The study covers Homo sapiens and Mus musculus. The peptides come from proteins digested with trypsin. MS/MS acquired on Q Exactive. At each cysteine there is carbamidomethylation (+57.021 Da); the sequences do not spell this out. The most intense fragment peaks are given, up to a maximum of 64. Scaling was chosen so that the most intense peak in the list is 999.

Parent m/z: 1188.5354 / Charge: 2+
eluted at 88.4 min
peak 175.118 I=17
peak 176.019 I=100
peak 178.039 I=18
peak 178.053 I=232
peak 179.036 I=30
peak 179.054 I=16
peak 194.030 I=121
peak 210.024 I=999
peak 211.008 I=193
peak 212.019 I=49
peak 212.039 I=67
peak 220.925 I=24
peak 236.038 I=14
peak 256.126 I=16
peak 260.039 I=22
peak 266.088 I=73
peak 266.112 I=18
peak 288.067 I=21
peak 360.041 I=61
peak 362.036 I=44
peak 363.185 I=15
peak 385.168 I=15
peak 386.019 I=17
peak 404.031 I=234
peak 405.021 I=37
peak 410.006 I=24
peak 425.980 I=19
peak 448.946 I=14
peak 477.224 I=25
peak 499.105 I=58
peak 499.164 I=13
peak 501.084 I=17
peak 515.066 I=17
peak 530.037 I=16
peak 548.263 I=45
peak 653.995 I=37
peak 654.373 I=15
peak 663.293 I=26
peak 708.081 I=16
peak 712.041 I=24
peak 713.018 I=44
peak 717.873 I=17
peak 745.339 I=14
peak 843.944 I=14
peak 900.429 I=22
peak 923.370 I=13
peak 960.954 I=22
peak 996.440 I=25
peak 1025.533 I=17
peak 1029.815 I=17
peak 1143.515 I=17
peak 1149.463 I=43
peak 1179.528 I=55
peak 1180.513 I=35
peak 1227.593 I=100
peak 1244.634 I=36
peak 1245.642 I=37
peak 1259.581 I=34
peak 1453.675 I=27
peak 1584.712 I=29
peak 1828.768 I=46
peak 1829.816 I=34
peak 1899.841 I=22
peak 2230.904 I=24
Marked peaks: 1227.593 b11, 1179.528 precursor-H2O++, 1828.768 b16, 548.263 y5, 1149.463 y10, 1584.712 b14, 1453.675 b13, 663.293 y6, 996.440 y17++, 477.224 y4, 1899.841 b17, 256.126 b3, 363.185 y3, 385.168 b4, 923.370 y8
Rank 1: (ac)-AAAETQSLREQPEMEDANSEK
Estimated confidence: 0.90
Modified residues: acetylation on the N-terminus
Mass error: +0.7 ppm
Explained intensity: 14%
Cleavages seen: 9 of 20
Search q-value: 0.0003
From protein: Serine/threonine-protein kinase PRP4 homolog (PRP4K, Q13523)
Location: 2-22
Precursor neutral mass: 2375.056 Da